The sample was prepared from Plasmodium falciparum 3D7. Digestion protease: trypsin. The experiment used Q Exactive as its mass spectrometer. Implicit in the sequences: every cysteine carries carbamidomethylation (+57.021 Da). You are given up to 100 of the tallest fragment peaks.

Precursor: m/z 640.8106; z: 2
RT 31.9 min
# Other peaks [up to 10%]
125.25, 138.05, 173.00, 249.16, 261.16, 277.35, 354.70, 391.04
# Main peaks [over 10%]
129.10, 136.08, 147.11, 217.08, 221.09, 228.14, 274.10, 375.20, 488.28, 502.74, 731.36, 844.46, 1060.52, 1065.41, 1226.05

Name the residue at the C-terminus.
K, lysine.

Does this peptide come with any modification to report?
No modifications to list.

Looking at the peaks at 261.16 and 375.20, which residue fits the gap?
The gap comes to 114.04. The residue that fits is asparagine (N), residue mass 114.04.

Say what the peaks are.
147.11: y1 | 261.16: y2 | 375.20: y3 | 488.28: y4 | 731.36: y6 | 844.46: y7 | 1060.52: y9 | 221.09: b2 | 129.10: y1-H2O | 217.08: int SE | 228.14: int IN | 274.10: int GSE | 136.08: imm(Y)

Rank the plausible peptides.
YGSEINELNNK
Posterior probability: 99%
Lower-ranked matches: none

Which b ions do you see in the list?
b2.

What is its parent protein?
Structural maintenance of chromosomes protein 3 homolog (PFD0685c, Q8I1U7), residues 432 to 442.